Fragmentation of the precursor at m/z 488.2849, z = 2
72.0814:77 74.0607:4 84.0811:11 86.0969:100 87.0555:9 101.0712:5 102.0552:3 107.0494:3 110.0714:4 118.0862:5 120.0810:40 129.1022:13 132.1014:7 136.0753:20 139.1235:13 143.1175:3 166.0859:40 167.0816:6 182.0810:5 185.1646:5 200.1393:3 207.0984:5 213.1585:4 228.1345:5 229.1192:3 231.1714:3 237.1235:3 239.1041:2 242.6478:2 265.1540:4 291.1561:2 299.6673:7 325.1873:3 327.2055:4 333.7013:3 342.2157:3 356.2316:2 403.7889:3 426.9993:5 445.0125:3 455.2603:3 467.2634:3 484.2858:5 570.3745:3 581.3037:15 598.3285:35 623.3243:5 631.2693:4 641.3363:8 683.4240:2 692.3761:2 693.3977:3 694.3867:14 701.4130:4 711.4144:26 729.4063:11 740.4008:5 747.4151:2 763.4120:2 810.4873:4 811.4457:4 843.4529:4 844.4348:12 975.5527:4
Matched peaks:
- 166.0859: y1 +F
- 265.1540: y2 +V
- 356.2316: b3 +KQV
- 484.2858: b4 +Q
- 242.6478: b4^2+
- 598.3285: b5 +N
- 299.6673: b5^2+
- 711.4144: b6 +L
- 810.4873: b7 +V
- 467.2634: b4-NH3
- 581.3037: b5-NH3
- 291.1561: b5-NH3^2+
- 693.3977: b6-H2O
- 694.3867: b6-NH3
- 185.1646: internal LV-CO
- 200.1393: internal QV-CO
- 213.1585: internal LV
- 228.1345: internal QV
- 455.2603: internal VQNL
- 72.0814: V immonium
- 84.0811: K-NH3 immonium
- 86.0969: L/I immonium
- 87.0555: N immonium
- 101.0712: Q immonium
- 120.0810: F immonium
Rank 1: KQVQNLVF (0.98)
PTMs: none
Chemical formula: C45H74N12O12
Precursor error: +0.3 ppm
Explained intensity: 68%
Bond coverage: 5 of 7
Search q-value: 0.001
Protein match: Elongator complex protein 2 (ELP2, Q6IA86)
Location: 605-612
Precursor neutral mass: 974.555 Da

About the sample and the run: This one is from Homo sapiens. Sample details: extract: MHC class I immunoprecipitated peptides. The peptides were measured without protease digestion. Data were collected on orbitrap.